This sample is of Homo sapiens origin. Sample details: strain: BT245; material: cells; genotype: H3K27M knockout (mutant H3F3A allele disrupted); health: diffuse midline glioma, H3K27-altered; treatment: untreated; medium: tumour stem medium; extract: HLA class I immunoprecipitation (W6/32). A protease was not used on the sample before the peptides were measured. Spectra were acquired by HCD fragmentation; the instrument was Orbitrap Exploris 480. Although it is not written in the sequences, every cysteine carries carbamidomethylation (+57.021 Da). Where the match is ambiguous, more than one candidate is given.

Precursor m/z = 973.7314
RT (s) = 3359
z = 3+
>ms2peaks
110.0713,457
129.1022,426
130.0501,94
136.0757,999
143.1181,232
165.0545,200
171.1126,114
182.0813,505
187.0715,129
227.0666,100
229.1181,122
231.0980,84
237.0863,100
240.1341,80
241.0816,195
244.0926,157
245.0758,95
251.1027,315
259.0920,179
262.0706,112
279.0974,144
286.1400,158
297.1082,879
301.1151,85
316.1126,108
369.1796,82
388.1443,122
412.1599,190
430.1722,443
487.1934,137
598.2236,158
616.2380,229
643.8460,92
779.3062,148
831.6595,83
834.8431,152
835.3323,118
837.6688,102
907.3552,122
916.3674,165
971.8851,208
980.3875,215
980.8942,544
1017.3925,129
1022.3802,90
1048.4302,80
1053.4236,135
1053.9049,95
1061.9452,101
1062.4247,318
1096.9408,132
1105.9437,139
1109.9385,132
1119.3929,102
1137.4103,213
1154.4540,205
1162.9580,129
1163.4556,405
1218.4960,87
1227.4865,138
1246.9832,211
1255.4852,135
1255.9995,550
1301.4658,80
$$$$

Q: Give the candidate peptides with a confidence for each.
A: EYHGEYQDDYPRDYQYSDQGIDY
Chance of being right: 99%

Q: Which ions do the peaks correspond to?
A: {"110.0713": "H immonium", "136.0757": "Y immonium", "143.1181": "internal GI-CO", "171.1126": "internal GI", "182.0813": "y1", "187.0715": "internal GE", "229.1181": "internal ID", "244.0926": "internal QD", "251.1027": "internal YS", "279.0974": "y2-H2O", "286.1400": "internal GID", "297.1082": "y2", "301.1151": "internal DQG", "388.1443": "internal SDQG", "412.1599": "b3-H2O", "430.1722": "b3", "487.1934": "b4", "598.2236": "b5-H2O", "616.2380": "b5", "779.3062": "b6", "834.8431": "b13²⁺", "907.3552": "b7", "916.3674": "b14²⁺", "971.8851": "b15-NH3²⁺", "980.3875": "b15²⁺", "1022.3802": "b8", "1053.4236": "b16-NH3²⁺", "1061.9452": "b16²⁺", "1062.4247": "y17-NH3²⁺", "1096.9408": "b17-NH3²⁺", "1119.3929": "b9-H2O", "1137.4103": "b9", "1154.4540": "b18-NH3²⁺", "1162.9580": "b18²⁺", "1246.9832": "b20-NH3²⁺", "1255.4852": "b20²⁺"}

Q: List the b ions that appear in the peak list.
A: b3, b4, b5, b6, b7, b8, b9, b13, b14, b15, b16, b18 and b20.